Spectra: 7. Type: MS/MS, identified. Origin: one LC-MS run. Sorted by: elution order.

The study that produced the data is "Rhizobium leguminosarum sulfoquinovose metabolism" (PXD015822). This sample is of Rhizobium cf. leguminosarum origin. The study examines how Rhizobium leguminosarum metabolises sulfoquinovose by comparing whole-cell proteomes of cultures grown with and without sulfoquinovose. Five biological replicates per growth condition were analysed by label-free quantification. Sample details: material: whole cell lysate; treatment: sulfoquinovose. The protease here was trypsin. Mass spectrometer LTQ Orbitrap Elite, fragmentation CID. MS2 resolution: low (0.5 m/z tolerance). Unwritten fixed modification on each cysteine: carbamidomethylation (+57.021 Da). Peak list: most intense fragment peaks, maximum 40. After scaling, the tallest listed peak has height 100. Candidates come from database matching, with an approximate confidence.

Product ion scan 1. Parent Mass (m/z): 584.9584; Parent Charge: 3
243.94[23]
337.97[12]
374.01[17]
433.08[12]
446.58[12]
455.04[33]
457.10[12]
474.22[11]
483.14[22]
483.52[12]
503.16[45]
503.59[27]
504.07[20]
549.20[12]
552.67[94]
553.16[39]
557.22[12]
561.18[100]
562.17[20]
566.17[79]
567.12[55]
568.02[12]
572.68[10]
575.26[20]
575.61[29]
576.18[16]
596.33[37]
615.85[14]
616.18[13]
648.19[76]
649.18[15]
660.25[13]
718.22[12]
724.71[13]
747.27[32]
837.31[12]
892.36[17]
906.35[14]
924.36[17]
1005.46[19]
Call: GSEHPLAEAIVSGAEER as its M+1 isotope
Conf.: very strong
Other possibilities: none close
Peak assignments: y3 433.08, b9 2+ 446.58, b10 2+ 503.16, b11 2+ 552.67, y11-H2O 2+ 557.22, y5 561.18, y5 13C 562.17, y11 2+ 566.17, b12 2+ 596.33, b13-H2O 2+ 615.85, y6 648.19, y6 13C 649.18, b14 2+ 660.25, b15 2+ 724.71, y7 747.27, b9 892.36, b10 1005.46

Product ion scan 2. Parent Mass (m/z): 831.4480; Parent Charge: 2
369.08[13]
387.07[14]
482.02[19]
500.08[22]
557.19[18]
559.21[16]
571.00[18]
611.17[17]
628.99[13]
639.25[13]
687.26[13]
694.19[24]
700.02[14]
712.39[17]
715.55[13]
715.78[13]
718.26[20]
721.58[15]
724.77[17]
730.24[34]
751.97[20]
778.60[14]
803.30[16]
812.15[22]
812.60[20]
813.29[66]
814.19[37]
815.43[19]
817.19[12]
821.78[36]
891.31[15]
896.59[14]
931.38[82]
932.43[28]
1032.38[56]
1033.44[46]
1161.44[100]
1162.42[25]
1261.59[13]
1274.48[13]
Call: VLSSIETPFQANGGLK as its M+1 isotope
Conf.: strong
Other possibilities: none close
Peak assignments: b4-H2O 369.08, b4 387.07, b5 500.08, y6 559.21, b6-H2O 611.17, y7 687.26, b7-H2O 712.39, y14-H2O 2+ 715.78, y14 2+ 724.77, b7 730.24, p-H2O 2+ 821.78, y9 931.38, y9 13C 932.43, y10 1032.38, y10 13C 1033.44, y11 1161.44, y11 13C 1162.42, y12 1274.48

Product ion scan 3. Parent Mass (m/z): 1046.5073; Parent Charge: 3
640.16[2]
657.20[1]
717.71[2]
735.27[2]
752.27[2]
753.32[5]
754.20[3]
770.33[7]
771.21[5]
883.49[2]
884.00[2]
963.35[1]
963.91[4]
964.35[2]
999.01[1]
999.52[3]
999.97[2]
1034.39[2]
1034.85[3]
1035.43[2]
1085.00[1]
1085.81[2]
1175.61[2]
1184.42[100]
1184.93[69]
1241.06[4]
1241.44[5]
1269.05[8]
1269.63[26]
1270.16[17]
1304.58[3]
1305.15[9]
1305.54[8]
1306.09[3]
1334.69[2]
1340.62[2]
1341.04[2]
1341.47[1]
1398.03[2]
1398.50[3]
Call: DNIDAAGLPTTAACPAYAYRPEADSTVVAR as its M+1 isotope
Conf.: strong
Other possibilities: none close
Peak assignments: b8-H2O 752.27, b8-NH3 753.32, b8-NH3 13C 754.20, y16 2+ 883.49, y19 2+ 1034.85, y22 2+ 1184.42, y24 2+ 1269.05, y25 2+ 1304.58

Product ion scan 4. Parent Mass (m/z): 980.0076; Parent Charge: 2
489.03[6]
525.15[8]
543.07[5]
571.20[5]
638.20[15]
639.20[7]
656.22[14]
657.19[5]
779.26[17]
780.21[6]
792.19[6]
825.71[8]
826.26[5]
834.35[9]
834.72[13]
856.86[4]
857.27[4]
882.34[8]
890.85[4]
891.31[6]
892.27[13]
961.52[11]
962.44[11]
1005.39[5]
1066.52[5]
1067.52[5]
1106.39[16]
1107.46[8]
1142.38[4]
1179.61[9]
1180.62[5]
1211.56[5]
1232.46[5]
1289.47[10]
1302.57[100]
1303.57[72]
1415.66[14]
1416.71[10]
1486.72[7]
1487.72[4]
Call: GLTAEALPVTILGEDSESR as its M+1 isotope
Conf.: strong
Other possibilities: none close
Peak assignments: b6-H2O 525.15, b6 543.07, b7-H2O 638.20, b7-H2O 13C 639.20, b7 656.22, b7 13C 657.19, y7 779.26, y7 13C 780.21, b9-H2O 834.35, y8 892.27, y9 1005.39, b11 1066.52, y10 1106.39, y10 13C 1107.46, b12 1179.61, b12 13C 1180.62, y12 1302.57, y12 13C 1303.57, y13 1415.66, y13 13C 1416.71, y14 1486.72, y14 13C 1487.72

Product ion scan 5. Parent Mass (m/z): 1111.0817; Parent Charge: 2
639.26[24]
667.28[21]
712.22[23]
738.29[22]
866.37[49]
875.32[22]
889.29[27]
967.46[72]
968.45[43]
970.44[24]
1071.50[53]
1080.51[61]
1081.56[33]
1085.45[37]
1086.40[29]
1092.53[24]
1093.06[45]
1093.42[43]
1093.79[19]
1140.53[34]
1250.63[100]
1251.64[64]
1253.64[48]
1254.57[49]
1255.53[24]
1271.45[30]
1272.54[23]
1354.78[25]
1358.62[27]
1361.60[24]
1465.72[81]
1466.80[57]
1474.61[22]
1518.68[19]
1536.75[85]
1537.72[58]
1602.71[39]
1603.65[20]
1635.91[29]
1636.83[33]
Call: GNATAGLVASQGLLTNLDDYVK as its M+1 isotope
Conf.: strong
Other possibilities: none close
Peak assignments: y5 639.26, b8-NH3 667.28, b9-NH3 738.29, y7 866.37, y16 2+ 875.32, y8 967.46, y8 13C 968.45, b11 970.44, y9 1080.51, y9 13C 1081.56, b13 1140.53, y11 1250.63, y11 13C 1251.64, b14 1253.64, b15 1354.78, y12-NH3 1361.60, y13 1465.72, y13 13C 1466.80, y14-H2O 1518.68, y14 1536.75, y14 13C 1537.72, y15 1635.91, y15 13C 1636.83

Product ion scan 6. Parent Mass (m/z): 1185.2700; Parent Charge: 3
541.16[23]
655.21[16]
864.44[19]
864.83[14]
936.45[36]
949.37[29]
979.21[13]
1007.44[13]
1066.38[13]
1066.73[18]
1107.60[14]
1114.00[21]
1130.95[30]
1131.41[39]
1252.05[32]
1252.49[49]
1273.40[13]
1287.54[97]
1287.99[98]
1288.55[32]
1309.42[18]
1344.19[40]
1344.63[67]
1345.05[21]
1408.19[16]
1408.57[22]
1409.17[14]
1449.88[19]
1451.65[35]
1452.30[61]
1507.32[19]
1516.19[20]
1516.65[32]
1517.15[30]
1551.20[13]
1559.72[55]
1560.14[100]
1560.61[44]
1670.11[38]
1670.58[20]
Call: TLGYSESQIAEIEAYAVGHGNLNQAPAINPPSLK as its M+1 isotope
Conf.: very strong
Other possibilities: none close
Peak assignments: y5 541.16, y6 655.21, y17 2+ 864.44, y9 936.45, y19 2+ 949.37, b9 979.21, y10 1007.44, y21 2+ 1066.73, y22 2+ 1131.41, y24 2+ 1252.49, b24 2+ 1273.40, y25 2+ 1287.99, b25 2+ 1309.42, y26 2+ 1344.63, y27 2+ 1408.57, b28 2+ 1449.88, y28 2+ 1451.65, y29 2+ 1516.65, y30-NH3 2+ or y30-H2O 2+ 1551.20, y30 2+ 1560.14, y32 2+ 1670.11, y16 1670.58

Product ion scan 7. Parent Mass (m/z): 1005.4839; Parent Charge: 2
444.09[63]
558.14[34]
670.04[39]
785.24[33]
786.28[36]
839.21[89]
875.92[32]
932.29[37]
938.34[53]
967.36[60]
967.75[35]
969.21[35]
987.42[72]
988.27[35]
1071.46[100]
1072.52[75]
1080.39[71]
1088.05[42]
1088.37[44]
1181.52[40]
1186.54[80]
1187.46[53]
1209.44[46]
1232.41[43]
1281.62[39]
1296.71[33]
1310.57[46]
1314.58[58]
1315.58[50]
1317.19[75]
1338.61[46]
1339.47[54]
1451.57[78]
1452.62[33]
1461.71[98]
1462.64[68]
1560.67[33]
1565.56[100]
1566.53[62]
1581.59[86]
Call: DMAMVFQDPMTALNPSLK as its M+1 isotope
Conf.: strong
Other possibilities: none close
Peak assignments: y4 444.09, y5 558.14, b8 938.34, y10 1071.46, y10 13C 1072.52, y11 1186.54, y11 13C 1187.46, y12 1314.58, y12 13C 1315.58, b12 1338.61, b13 1451.57, b13 13C 1452.62, y13 1461.71, y13 13C 1462.64, y14 1560.67, b14 1565.56, b14 13C 1566.53